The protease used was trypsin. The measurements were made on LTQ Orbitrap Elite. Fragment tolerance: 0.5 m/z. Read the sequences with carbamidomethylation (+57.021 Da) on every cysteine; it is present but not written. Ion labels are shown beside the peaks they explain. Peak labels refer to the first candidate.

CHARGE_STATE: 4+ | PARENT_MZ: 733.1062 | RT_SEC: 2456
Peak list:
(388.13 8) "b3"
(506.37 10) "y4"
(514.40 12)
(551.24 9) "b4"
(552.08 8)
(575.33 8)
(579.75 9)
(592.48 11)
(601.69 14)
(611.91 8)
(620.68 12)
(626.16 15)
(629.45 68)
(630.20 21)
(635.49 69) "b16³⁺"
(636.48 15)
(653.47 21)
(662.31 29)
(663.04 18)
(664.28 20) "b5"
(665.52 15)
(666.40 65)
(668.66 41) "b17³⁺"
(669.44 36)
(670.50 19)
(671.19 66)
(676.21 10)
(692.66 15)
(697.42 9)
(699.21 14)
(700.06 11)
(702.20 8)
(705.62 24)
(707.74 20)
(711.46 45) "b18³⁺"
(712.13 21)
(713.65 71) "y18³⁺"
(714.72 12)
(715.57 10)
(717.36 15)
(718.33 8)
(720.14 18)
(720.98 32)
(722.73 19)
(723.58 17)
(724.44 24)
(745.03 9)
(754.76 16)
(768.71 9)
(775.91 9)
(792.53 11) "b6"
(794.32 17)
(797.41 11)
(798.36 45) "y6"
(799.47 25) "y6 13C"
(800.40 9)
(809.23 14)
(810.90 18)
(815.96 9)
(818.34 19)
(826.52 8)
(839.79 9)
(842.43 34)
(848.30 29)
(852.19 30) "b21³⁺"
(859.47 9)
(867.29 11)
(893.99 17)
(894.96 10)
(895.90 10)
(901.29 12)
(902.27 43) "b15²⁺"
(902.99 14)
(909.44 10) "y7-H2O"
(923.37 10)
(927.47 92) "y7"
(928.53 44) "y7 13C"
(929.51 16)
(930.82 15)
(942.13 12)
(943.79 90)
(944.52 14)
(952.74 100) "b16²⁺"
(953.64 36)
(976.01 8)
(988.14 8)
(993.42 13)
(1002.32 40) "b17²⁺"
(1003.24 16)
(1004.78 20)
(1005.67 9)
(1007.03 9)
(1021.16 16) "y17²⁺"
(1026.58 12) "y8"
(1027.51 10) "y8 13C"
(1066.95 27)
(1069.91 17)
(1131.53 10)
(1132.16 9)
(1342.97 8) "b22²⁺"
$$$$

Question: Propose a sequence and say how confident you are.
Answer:
#1 YSHYLKPPTERDFPATVEEYEMVK: 0.99

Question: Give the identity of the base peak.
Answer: What appears at m/z 952.74 is b16²⁺, namely the first 16 residues (YSHYLKPPTERDFPAT), charge 2+.

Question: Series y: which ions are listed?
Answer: y4, y6, y7, y8, y17 and y18.